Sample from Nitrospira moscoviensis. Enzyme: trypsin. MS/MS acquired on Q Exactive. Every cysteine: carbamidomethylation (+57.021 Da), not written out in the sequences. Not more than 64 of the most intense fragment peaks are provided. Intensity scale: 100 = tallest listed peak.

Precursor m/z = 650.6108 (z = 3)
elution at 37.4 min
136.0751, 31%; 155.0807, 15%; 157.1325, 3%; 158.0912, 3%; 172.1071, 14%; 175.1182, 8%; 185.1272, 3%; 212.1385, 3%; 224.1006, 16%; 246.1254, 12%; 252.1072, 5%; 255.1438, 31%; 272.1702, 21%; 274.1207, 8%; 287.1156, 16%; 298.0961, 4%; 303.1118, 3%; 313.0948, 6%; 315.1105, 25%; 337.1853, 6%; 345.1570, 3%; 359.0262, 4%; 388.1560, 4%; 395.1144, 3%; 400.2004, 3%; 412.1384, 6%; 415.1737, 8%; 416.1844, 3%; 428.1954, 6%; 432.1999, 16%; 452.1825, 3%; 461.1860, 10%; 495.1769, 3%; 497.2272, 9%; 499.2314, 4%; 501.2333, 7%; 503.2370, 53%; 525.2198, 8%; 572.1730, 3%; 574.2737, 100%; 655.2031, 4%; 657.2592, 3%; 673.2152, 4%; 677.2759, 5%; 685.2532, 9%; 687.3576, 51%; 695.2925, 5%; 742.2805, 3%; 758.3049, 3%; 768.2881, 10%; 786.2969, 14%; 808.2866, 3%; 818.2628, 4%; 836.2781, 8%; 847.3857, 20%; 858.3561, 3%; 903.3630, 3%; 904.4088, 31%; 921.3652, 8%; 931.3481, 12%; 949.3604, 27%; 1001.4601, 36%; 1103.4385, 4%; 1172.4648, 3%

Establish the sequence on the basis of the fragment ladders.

The precursor ion (m/z 650.6108, charge 3+) has a neutral mass of 1948.811 Da.

Here is the y series, read from the C-terminus and starting from water plus a proton (19.018):
y1 175.1182: +156.1004 = R
y2 272.1702: +97.0520 = P
y3 432.1999: +160.0297 = C(+57.02)
y4 503.2370: +71.0371 = A
y5 574.2737: +71.0367 = A
y6 687.3576: +113.0839 = L/I
y7 847.3857: +160.0281 = C(+57.02)
y8 904.4088: +57.0231 = G
y9 1001.4601: +97.0513 = P
How far from the last y ion to MH+? 948.36 = an unread stretch

b series (read from the N-terminus; start 1.007, a proton):
b2 274.1207: +273.1134 = a gap (could be C(+57.02) + L/I, or S + W, in either order)
b4 525.2198: +251.0991 = a gap (could be H + N, in either order)
b5 685.2532: +160.0334 = C(+57.02)
b6 786.2969: +101.0437 = T
b7 949.3604: +163.0635 = Y
b9 1103.4385: +154.0781 = a gap (could be G + P, in either order)

From these steps alone: [273.1134][251.0991]CTYPGCLAACPR. Mass does not tell L from I, so L stands for either.

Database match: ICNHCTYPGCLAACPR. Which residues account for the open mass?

273.1134 Da is IC[Carbamidomethyl], whose residues add up to 273.115.
251.0991 Da is NH, whose residues add up to 251.102.
Whole peptide: calculated 1948.816 Da, measured 1948.811.

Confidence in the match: 0.99
Peak labels:
ion	m/z
imm Y	136.0751
internal PG	155.0807
internal LA-28	157.1325
y1-17	158.0912
y1	175.1182
internal LA	185.1272
a2	246.1254
internal NH	252.1072
y2-17	255.1438
y2	272.1702
b2	274.1207
internal HC	298.0961
internal AAC	303.1118
internal PGC	315.1105
internal CLA	345.1570
internal CNH	412.1384
y3-17	415.1737
internal PGCL	428.1954
y3	432.1999
a4	497.2272
internal PGCLA	499.2314
y9^2	501.2333
y4	503.2370
b4	525.2198
y5	574.2737
a5	657.2592
b5	685.2532
y6	687.3576
a6	758.3049
b6-18	768.2881
b6	786.2969
y7	847.3857
y8	904.4088
a7	921.3652
b7-18	931.3481
b7	949.3604
y9	1001.4601
b9	1103.4385